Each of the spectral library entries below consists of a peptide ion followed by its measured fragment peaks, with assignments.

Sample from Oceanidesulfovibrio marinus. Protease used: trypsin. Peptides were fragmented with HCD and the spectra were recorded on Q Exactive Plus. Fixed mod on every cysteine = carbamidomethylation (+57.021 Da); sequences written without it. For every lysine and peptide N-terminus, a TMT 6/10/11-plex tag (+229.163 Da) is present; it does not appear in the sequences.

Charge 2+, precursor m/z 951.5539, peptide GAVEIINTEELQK
105.725 269
105.730 156
105.781 249
105.785 155
105.837 119
110.071 360
136.075 236
156.077 999
230.170 770 intact tag
287.191 126 b1
319.139 338
330.233 121 a2
343.254 140
358.228 408 b2
376.275 652 y1
429.302 147 a3
434.166 116
457.296 491 b3
504.334 332 y2
586.339 786 b4
617.418 309 y3
699.423 609 b5
746.461 179 y4
812.507 416 b6
849.454 312
875.503 121 y5
926.551 154 b7
942.546 258 precursor-H2O++
943.041 599 precursor-NH3++
962.540 115
976.549 176 y6
1090.595 630 y7
1203.676 332 y8
1285.681 180 b10
1316.759 194 y9
1445.805 208 y10
1584.764 135
1743.967 182
1744.973 239
1748.006 151
Est. probability: 0.99

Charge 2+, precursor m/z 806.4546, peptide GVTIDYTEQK
110.071 88
156.077 111
175.119 155
230.170 999 intact tag
248.181 168
253.129 84
287.191 222 b1
301.207 82
358.264 183 a2
376.275 688 y1
386.259 339 b2
433.296 311
487.307 253 b3
504.333 273 y2
600.391 97 b4
633.375 112 y3
715.418 555 b5
734.423 103 y4
743.450 78
753.914 148
775.431 106
778.426 73
784.440 183
785.438 671
789.426 72
797.446 196 precursor-H2O++
797.944 570 precursor-NH3++
798.439 766 precursor-NH3++ iso1
897.485 413 y5
979.529 72 b7
1012.515 155 y6
1108.570 166 b8
1179.570 75
1226.647 160 y8
1236.636 83 b9
1382.735 85
1438.726 75
1453.772 156
1454.770 409
1457.783 280
Est. probability: 0.99

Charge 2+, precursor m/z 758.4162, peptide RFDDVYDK
149.044 46
167.055 42
176.159 19
220.904 30
220.918 17
221.084 19
225.043 30
230.170 161 intact tag
239.094 47
281.050 36
299.061 193
317.201 39
355.069 54
359.028 98
376.275 295 y1
404.233 35
415.036 65
429.087 28
491.302 24 y2
517.316 30
548.324 29
632.345 19
646.360 52
648.366 32 b3
675.387 17
689.402 19
717.390 28
726.394 999
749.394 28
749.899 76 precursor-NH3++
750.889 30
753.433 54 y4
763.391 58 b4
777.401 20
806.427 18
935.473 19
1076.509 29
1140.539 53
1294.653 55
1358.667 39
Est. probability: 0.99

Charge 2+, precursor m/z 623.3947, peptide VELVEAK
110.072 93
155.844 83
173.149 80
175.119 269
176.159 97
220.295 179
220.306 88
230.170 999 intact tag
301.207 132
301.243 246 a1
329.238 442 b1
345.196 104
376.275 312 y1
447.312 394 y2
458.280 447 b2
512.242 89
551.748 79
560.750 192
565.782 105
569.756 255
571.365 339 b3
576.354 318 y3
578.296 103
589.336 86
613.856 94
614.289 672
614.385 104 precursor-H2O++
656.391 85
670.433 256 b4
675.423 233 y4
788.508 178 y5
799.476 261 b5
870.516 124 b6
917.549 298 y6
944.520 80
1016.623 116
1086.588 106
1087.654 283
1088.663 399
1091.670 256
Est. probability: 0.99